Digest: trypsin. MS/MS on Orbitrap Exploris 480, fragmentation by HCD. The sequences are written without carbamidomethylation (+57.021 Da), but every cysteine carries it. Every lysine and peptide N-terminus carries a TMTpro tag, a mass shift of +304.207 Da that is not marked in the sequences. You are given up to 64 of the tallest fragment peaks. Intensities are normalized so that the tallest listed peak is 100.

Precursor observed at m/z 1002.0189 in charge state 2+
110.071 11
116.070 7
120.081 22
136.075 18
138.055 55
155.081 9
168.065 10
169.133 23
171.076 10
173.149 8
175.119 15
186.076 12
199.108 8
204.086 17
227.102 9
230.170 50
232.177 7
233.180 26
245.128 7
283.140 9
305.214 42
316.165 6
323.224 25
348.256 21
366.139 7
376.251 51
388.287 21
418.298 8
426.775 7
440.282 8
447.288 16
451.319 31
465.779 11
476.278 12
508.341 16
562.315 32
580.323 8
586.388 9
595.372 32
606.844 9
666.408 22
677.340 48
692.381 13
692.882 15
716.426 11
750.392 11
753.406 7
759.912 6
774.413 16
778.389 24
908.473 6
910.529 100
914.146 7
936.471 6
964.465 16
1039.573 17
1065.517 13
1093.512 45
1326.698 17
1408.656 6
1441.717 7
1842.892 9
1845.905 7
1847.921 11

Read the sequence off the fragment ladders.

Converting the precursor at m/z 1002.0189 (2+) to neutral mass gives 2002.023 Da.

y ions: C-terminus first, starting mass water plus a proton (19.018):
y1 451.319: +432.301 = K(+304.21)
y2 508.341: +57.022 = G
y3 595.372: +87.031 = S
y4 666.408: +71.036 = A
y6 910.529: +244.121 = a gap, perhaps F + P, or L/I + M
y7 1039.573: +129.044 = E
y9 1326.698: +287.125 = a gap, perhaps M + R, or T + W
y10 1441.717: +115.019 = D
From the last y ion to the intact peptide (MH+): 561.31 = a gap, perhaps A + W, or E + Q, after taking off the terminal +304.21

From a start of one proton (1.007), the b ions read from the N-terminal end:
b1 376.251: +375.244 = A with the terminal +304.21
b2 447.288: +71.037 = A
b3 562.315: +115.027 = D
b4 677.340: +115.025 = D
b5 778.389: +101.049 = T
b6 964.465: +186.076 = W
b7 1093.512: +129.047 = E
b? 1408.656: +315.144 = an unresolved gap
Taking water and the last b ion from MH+ leaves 576.36 = an unresolved gap

Combined: AADDTWE[gap 244.121]ASGK. These steps give only the mass of each gap.

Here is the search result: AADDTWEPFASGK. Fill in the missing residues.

244.121: PF, 244.121 by calculation
The whole peptide comes to 2002.029 Da, against 2002.023 measured.

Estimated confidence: 99%
Fragment ions: y1 (451.319), y2 (508.341), y3 (595.372), y4 (666.408), y6 (910.529), y7 (1039.573), y9 (1326.698), y10 (1441.717), b1 (376.251), b2 (447.288), b3 (562.315), b4 (677.340), b5 (778.389), b6 (964.465), b7 (1093.512), b10 (1408.656), a1 (348.256), a5 (750.392), a6 (936.471), a7 (1065.517), internal EP-CO (199.108), internal EP (227.102), internal PF (245.128), internal PFA (316.165), imm(F) (120.081), tag ion (305.214)